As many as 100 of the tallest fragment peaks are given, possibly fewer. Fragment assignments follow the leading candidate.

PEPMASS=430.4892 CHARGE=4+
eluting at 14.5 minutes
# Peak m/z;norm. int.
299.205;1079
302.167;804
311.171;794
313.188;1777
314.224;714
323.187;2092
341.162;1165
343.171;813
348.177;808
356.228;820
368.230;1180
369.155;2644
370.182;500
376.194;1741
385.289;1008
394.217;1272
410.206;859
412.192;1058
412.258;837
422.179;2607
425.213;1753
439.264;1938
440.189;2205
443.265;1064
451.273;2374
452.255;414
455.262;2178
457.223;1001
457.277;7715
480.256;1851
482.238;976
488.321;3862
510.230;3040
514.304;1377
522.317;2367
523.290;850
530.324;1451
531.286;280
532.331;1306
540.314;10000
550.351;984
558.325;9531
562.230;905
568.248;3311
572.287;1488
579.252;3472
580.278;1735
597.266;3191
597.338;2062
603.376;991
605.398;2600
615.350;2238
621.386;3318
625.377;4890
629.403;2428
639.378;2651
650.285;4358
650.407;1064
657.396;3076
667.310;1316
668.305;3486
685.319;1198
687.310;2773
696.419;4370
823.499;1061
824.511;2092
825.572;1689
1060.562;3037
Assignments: 313.188 (y6^2), 356.228 (internal QVK), 369.155 (internal SHGS), 482.238 (a5), 488.321 (y5), 510.230 (b5), 579.252 (b6-18), 597.266 (b6), 625.377 (y6), 650.285 (b7-18), 668.305 (b7), 696.419 (y7), 824.511 (y8)
Top candidate: DLSHGSAQVKAHGKKVG - highly likely, 90%
Formula: C73H123N25O23
Precursor mass error: +3.1 ppm
Share of listed intensity explained: 26%
Backbone bonds with an ion: 7 of 16
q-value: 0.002
Order taken from the database: D1-G5, Q8-V9, G13-G17

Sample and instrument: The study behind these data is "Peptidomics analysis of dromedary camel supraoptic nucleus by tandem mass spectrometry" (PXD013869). The sample material stems from Camelus dromedarius. Seasonal peptidomics of the dromedary camel supraoptic nucleus, part of a study linking hypothalamo-neurohypophyseal system adaptation to summer dehydration. Tissue extracts from summer (n=3) and winter (n=4) animals were pooled by season, fractionated by HPLC, and peptide-containing fractions were characterized by LC-MS/MS for qualitative comparison. The spectra come from peptides that were not subjected to protease digestion. Spectra from impact HD.